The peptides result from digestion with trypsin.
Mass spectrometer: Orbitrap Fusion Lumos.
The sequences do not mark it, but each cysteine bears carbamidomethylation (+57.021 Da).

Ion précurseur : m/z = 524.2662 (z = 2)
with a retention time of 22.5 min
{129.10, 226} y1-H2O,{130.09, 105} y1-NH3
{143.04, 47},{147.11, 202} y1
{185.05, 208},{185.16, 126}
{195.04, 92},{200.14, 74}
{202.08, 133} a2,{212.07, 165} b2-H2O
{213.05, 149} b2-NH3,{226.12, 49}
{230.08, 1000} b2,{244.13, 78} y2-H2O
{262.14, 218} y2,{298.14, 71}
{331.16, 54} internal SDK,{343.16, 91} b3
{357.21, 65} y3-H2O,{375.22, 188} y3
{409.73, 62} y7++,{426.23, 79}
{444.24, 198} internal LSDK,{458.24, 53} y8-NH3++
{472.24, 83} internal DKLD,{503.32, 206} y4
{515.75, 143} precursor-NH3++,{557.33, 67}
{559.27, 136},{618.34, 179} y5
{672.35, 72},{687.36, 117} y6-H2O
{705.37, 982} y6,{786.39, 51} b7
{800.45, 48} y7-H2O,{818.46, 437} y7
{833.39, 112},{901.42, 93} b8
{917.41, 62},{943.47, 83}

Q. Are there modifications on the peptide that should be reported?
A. Nope.

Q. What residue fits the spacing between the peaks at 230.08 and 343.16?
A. The spacing comes out at 113.08. That corresponds to leucine or isoleucine (L/I), residue mass 113.08.

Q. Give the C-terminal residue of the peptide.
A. Lysine, i.e. K.

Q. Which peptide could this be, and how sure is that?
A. DNLSDKLDK [near certain, 99%]

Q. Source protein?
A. Signal recognition particle protein (ffh, A5FNE4), residues 3 to 11.